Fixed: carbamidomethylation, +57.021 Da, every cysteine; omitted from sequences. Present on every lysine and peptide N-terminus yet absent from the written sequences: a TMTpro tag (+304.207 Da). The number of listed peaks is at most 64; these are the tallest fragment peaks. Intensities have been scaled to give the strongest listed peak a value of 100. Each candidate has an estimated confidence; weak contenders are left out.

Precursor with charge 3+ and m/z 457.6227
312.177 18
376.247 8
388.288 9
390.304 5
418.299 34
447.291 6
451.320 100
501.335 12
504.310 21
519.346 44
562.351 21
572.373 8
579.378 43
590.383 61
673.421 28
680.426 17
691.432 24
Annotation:
451.320  y1 +K
579.378  y2 +Q
680.426  y3 +T
418.299  b1 +L
519.346  b2 +T
590.383  b3 +A
691.432  b4 +T
562.351  y2-NH3
501.335  b2-H2O
572.373  b3-H2O
673.421  b4-H2O
390.304  a1
Assignment: LTATTQK, 99%
Modifications: only the fixed ones | Precursor mass error: +2.7 ppm | Intensity explained: 86% | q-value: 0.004

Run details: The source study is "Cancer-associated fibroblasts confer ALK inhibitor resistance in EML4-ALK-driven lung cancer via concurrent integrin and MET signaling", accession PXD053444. This sample is of Homo sapiens origin. The sample: run type: fraction series; extract: whole proteome (no phospho-enrichment); tmt channels: vehicle (DMSO) or ALK inhibitor (AL1), monoculture or coculture with fibroblasts, 4 replicates each; fraction: 20. Protease used: trypsin. Acquisition was done on Q Exactive.